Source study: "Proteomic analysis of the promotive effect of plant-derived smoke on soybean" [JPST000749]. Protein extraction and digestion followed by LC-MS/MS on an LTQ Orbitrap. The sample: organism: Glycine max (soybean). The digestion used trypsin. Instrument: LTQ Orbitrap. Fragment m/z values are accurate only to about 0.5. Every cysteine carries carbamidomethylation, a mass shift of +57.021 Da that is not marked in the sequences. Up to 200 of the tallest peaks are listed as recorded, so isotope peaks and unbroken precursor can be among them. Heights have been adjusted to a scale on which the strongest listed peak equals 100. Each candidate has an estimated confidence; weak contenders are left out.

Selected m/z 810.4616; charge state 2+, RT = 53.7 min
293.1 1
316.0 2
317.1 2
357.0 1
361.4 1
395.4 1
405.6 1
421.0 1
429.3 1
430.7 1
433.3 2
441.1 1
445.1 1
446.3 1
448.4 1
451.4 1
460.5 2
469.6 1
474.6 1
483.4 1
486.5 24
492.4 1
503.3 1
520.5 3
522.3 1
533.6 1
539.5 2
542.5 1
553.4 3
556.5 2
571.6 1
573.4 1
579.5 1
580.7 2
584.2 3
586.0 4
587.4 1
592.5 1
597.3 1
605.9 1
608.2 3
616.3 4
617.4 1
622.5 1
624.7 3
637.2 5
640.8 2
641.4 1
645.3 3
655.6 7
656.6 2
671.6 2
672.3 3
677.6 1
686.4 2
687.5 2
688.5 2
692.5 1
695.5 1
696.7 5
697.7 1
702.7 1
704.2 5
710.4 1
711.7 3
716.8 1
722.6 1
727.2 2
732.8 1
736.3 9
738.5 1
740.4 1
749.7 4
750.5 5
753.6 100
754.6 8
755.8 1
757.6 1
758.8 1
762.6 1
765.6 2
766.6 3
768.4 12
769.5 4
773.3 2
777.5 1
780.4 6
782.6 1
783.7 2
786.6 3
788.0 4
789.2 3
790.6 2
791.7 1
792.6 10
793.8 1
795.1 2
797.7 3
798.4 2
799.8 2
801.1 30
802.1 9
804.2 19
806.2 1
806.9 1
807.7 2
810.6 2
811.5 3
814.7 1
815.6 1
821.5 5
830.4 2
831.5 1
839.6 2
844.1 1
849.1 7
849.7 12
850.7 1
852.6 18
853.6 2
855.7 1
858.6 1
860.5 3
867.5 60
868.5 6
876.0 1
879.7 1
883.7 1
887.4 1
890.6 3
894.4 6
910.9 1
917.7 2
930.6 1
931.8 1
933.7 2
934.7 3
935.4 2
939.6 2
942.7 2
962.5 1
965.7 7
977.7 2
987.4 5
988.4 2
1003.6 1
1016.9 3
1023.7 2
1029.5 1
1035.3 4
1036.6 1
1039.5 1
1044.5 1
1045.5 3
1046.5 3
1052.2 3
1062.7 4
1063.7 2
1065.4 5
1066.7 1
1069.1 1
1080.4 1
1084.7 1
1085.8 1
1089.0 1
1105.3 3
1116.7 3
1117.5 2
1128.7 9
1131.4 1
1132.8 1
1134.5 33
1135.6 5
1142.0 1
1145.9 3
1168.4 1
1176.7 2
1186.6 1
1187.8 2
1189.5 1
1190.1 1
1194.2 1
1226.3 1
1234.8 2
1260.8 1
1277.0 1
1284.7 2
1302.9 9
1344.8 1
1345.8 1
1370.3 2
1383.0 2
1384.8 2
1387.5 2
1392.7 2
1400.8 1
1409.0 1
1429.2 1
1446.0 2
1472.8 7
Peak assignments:
* 753.6 = y7
* 867.5 = b8
* 1134.5 = b11
* 486.5 = y4
* 852.6 = y8
* 768.4 = b7
* 849.7 = b8-H2O
* 1128.7 = y10
* 754.6 = y7 iso1
* 655.6 = b6
* 965.7 = y9
* 868.5 = b8 iso1
* 1135.6 = b11 iso1
* 750.5 = b7-H2O
* 769.5 = b7 iso1
* 1116.7 = b11-H2O
* 853.6 = y8 iso1
* 1446.0 = b14
* 850.7 = b8-H2O iso1
Rank 1: AGLSYYIVPAVPLTR [0.98]
Mods: none
Chemical formula: C77H122N18O20
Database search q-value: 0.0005
Measured neutral mass: 1618.909 Da